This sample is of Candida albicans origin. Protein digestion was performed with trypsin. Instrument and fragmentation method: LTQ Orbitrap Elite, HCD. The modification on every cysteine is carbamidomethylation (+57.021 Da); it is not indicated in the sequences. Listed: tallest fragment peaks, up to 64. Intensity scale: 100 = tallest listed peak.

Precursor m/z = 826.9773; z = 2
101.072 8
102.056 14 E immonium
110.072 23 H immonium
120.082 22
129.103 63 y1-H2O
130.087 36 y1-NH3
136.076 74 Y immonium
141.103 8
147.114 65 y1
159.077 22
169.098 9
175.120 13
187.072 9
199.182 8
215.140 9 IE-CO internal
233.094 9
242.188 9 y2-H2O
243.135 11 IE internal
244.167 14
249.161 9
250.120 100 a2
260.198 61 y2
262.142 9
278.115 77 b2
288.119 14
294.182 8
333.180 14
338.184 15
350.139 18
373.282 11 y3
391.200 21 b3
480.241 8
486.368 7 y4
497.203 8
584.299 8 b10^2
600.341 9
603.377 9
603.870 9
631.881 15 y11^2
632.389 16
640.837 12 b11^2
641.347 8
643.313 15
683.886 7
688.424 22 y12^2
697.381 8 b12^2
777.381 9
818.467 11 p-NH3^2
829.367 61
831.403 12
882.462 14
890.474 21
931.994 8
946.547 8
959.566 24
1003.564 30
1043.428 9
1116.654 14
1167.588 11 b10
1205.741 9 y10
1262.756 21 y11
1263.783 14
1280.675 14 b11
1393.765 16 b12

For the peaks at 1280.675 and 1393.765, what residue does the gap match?
They sit 113.090 apart, and that matches leucine or isoleucine (L/I) (residue mass 113.084).

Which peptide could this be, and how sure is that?
NYIGPHDKIELILK
Confidence in the match: 0.99
Other contenders: nothing close

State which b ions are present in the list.
b2, b3, b10, b11 and b12.

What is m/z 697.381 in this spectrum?
m/z 697.381: b12^2, the first 12 residues (NYIGPHDKIELI), charge 2+.